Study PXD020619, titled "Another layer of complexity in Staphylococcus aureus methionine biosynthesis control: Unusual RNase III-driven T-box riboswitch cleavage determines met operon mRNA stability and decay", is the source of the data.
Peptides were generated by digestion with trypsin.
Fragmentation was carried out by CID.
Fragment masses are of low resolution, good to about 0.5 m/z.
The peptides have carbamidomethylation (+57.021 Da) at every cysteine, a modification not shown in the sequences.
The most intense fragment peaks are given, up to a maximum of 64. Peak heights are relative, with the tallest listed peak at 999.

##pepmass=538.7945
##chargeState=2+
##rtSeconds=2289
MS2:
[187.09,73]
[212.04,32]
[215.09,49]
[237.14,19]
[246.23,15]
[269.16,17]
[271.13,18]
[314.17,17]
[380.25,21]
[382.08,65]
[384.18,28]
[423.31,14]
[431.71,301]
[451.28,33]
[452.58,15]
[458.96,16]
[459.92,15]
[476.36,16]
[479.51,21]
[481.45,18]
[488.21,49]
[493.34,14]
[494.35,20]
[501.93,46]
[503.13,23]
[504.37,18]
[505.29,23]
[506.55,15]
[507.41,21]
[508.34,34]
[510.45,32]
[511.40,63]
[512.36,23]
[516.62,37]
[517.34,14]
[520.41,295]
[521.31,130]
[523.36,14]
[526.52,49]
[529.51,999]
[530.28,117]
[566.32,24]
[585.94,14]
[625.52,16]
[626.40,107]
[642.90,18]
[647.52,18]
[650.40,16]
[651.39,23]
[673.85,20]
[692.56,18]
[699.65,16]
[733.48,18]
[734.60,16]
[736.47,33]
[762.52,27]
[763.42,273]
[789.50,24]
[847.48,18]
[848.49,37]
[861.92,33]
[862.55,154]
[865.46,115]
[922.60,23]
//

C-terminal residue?
Lysine (K).

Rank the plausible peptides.
TLVHDGLEGK[Label:13C(6)15N(2)] 0.99

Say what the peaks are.
a2	187.09
y2	212.04
b2	215.09
y8++	431.71
b4	451.28
y5-NH3	494.35
y5	511.40
y5 13C	512.36
precursor-H2O++	529.51
b5	566.32
y6	626.40
b7	736.47
y7	763.42
y8	862.55
b8	865.46
b9	922.60

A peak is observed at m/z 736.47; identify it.
At m/z 736.47 the ion is b7, which denotes the first 7 residues (TLVHDGL), charge 1+.

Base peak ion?
The annotation at m/z 529.51 is precursor-H2O++, which stands for the whole peptide after loss of water.